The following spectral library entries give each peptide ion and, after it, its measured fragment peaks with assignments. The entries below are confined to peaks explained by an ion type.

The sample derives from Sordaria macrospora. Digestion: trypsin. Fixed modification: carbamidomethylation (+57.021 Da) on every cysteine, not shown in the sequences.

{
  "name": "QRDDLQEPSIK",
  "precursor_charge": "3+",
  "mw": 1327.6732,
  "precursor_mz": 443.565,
  "mz_array": [102.055, 129.102, 130.086, 147.113, 157.097, 167.081, 185.091, 222.643, 249.600, 258.113, 260.199, 280.165, 298.174, 314.655, 342.189, 347.228, 426.272, 497.207, 498.194, 515.221, 555.312, 573.323, 611.275, 628.305, 684.358, 701.379, 728.365, 739.334, 756.362],
  "intensity_array": [130, 243, 86, 189, 19, 30, 106, 93, 22, 149, 109, 71, 25, 26, 24, 141, 41, 134, 347, 999, 242, 218, 103, 449, 255, 99, 40, 39, 154],
  "ion": ["imm E", "y1-18", "y1-17", "y1", "int PS-28", "int PS-18", "int PS", "y4^2", "b4-17^2", "b4^2", "y2", "int PSI-18", "int PSI", "b5^2", "y6-18^2", "y3", "y4-18", "b4-18", "b4-17", "b4", "y5-18", "y5", "b5-17", "b5", "y6-17", "y6", "a6", "b6-17", "b6"]
}
Certainty: 99%

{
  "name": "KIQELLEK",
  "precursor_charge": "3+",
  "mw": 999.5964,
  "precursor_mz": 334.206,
  "mz_array": [84.045, 84.081, 86.097, 101.071, 101.108, 102.055, 129.102, 130.086, 147.113, 214.191, 215.138, 224.176, 240.099, 242.185, 243.134, 258.109, 258.145, 276.155, 352.233, 353.218, 370.246, 371.192, 389.240, 481.274, 482.262, 499.285, 502.322, 612.372],
  "intensity_array": [152, 363, 999, 20, 21, 136, 458, 145, 296, 13, 86, 19, 24, 54, 79, 84, 275, 169, 31, 53, 83, 25, 342, 52, 36, 146, 71, 17],
  "ion": ["imm E-18", "imm K-17", "imm L/I", "imm Q", "a1", "imm E", "y1-18", "y1-17", "y1", "a2", "int EL-28", "b2-18", "int QE-18", "b2", "int EL", "int QE", "y2-18", "y2", "b3-18", "b3-17", "b3", "int IQE", "y3", "b4-18", "b4-17", "b4", "y4", "b5"]
}
Certainty: 99%

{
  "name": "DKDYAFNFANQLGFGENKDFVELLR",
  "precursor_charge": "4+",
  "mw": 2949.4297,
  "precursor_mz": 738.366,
  "mz_array": [226.118, 234.124, 243.109, 244.128, 262.118, 279.099, 288.203, 333.155, 350.134, 359.156, 401.288, 494.223, 522.218, 530.329, 567.318, 575.247, 593.259, 629.393, 657.790, 712.331, 722.321, 740.321, 776.469, 810.420, 837.340, 854.364, 873.963, 891.492, 939.986, 966.988, 975.501, 984.410, 1001.440, 1019.590, 1055.439, 1072.462, 1133.635, 1319.705, 1466.764, 1506.743, 1523.803, 1636.850, 1747.899, 1861.928, 1878.964, 1932.968],
  "intensity_array": [56, 28, 59, 15, 86, 13, 37, 37, 24, 38, 66, 15, 36, 119, 35, 16, 90, 82, 16, 18, 20, 129, 173, 20, 44, 194, 12, 291, 13, 14, 40, 29, 84, 60, 14, 52, 72, 315, 123, 62, 999, 502, 183, 80, 288, 75],
  "ion": ["b2-18", "int FN-28", "int NQ", "b2", "int FN", "int DY", "y2", "int AFN", "int DYA", "b3", "y3", "a4", "b4", "y4", "y9^2", "b5-18", "b5", "y5", "b11^2", "a6", "b6-18", "b6", "y6", "y21^3", "b7-17", "b7", "y15-18^2", "y7", "y16^2", "y17-17^2", "y17^2", "b8-17", "b8", "y8", "b9-17", "b9", "y9", "y11", "y12", "y13-17", "y13", "y14", "y15-17", "y16-17", "y16", "y17-17"]
}
Certainty: 99%

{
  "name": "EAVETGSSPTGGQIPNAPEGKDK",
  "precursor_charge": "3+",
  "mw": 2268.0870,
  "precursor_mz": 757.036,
  "mz_array": [171.112, 173.092, 183.076, 186.087, 199.107, 201.087, 201.123, 212.103, 229.118, 243.108, 262.139, 282.145, 283.141, 300.155, 312.154, 330.168, 411.187, 412.219, 441.210, 447.253, 478.243, 512.234, 554.289, 673.352, 744.385, 754.883, 858.425, 870.430, 920.953, 938.448, 955.483, 1068.555, 1253.645, 1310.655, 1508.755],
  "intensity_array": [13, 120, 73, 14, 17, 284, 33, 13, 92, 14, 38, 101, 22, 61, 18, 12, 16, 11, 83, 55, 31, 62, 72, 269, 69, 55, 60, 22, 30, 67, 999, 86, 25, 37, 79],
  "ion": ["int AV", "a2", "b2-18", "int GQ", "int PT", "b2", "int VE-28", "int PN", "int VE", "int GGQ", "y2", "b3-18", "int PNA", "b3", "int VET-18", "int VET", "b4-18", "int PEGK", "int PTGGQ", "y4", "y9^2", "b5-18", "int PTGGQI", "y6", "y7", "y15^2", "y8", "y18^2", "y19^2", "y9-17", "y9", "y10", "y12", "y13", "y15"]
}
Certainty: 99%